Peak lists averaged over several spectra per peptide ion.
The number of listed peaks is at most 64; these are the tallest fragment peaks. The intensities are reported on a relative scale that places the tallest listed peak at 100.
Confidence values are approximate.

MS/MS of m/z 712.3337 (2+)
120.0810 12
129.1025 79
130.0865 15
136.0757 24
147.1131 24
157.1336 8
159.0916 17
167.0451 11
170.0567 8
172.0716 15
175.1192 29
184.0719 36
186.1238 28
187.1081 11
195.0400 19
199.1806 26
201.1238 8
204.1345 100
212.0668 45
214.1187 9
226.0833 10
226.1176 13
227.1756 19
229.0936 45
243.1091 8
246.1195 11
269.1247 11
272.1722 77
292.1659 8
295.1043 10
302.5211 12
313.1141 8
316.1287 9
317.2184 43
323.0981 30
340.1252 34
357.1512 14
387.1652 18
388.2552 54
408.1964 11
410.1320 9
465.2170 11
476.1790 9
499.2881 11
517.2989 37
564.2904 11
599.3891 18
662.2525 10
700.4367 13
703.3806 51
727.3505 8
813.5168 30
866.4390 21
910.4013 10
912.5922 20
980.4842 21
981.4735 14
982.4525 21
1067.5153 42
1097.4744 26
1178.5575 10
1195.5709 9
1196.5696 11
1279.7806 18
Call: NNQSNYWEALGK (prob. 0.99)
Formula: C62H90N18O21
Theoretical neutral mass: 1422.6528 Da
Cleavages seen: 10 of 11
Protein: Uncharacterized protein YicS (yicS, Q2M7X4)
Species: Escherichia coli
Stretches of unproven order: none
Identified fragments: y1+ +K 147.1131, y2+ +G 204.1345, y3+ +L 317.2184, y4+ +A 388.2552, y5+ +E 517.2989, y6+ +W 703.3806, y7+ +Y 866.4390, y8+ +N 980.4842, y9+ +S 1067.5153, y10+ +Q 1195.5709, b2+ +NN 229.0936, b3+ +Q 357.1512, y1-H2O+ 129.1025, y1-NH3+ 130.0865, y2-H2O+ 186.1238, y2-NH3+ 187.1081, y5-H2O+ 499.2881, y10-NH3+ 1178.5575, b2-NH3+ 212.0668, b3-NH3+ 340.1252, internal NQ 243.1091, internal WE 316.1287, internal WEA 387.1652, imm. Y 136.0757, imm. W 159.0916, y8+ isotope 981.4735, y10+ isotope 1196.5696

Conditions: The sample was taken from Escherichia coli. Fragmentation | HCD.